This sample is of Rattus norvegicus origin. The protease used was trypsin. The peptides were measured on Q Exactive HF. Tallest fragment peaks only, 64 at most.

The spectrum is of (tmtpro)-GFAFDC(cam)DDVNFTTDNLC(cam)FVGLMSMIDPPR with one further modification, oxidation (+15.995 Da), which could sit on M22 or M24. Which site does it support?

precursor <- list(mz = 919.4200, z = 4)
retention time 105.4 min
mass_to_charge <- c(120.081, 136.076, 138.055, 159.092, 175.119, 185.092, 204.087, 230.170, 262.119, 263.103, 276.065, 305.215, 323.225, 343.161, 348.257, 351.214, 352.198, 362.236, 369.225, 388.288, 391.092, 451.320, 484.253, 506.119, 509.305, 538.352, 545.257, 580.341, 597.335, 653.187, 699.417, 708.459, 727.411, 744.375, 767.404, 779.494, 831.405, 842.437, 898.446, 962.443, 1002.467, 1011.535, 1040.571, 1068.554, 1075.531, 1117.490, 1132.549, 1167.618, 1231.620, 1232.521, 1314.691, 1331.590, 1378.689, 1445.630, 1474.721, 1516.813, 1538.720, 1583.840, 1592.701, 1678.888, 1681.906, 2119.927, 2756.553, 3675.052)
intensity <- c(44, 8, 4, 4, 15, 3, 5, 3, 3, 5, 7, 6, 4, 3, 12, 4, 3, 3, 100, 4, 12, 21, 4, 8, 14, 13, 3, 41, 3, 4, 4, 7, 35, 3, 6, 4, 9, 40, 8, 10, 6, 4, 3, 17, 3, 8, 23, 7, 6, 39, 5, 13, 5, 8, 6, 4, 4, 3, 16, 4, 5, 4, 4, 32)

M24 fits y6 at 744.375 and y7 at 831.405; the alternative, M22, fails to. It is on M24, making the peptide (tmtpro)-GFAFDC(cam)DDVNFTTDNLC(cam)FVGLMSM(ox)IDPPR.

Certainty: confident
Fragment annotation:
120.081 → immonium F
175.119 → y1
262.119 → NF internal
263.103 → FD internal
276.065 → DC(cam) internal
305.215 → tag ion
343.161 → DNL internal
351.214 → y3-H2O
352.198 → y3-NH3
362.236 → b1
369.225 → y3
391.092 → DC(cam)D internal
484.253 → y4
506.119 → DC(cam)DD internal
509.305 → b2
580.341 → b3
597.335 → y5
699.417 → a4
727.411 → b4
744.375 → y6
767.404 → y7-CH4SO
831.405 → y7
842.437 → b5
898.446 → y8-CH4SO
962.443 → y8
1002.467 → b6
1011.535 → y9-CH4SO
1068.554 → y10-CH4SO
1075.531 → y9
1117.490 → b7
1132.549 → y10
1167.618 → y11-CH4SO
1231.620 → y11
1232.521 → b8
1314.691 → y12-CH4SO
1331.590 → b9
1378.689 → y12
1445.630 → b10
1474.721 → y13-CH4SO
1538.720 → y13
1592.701 → b11
2119.927 → b16-NH3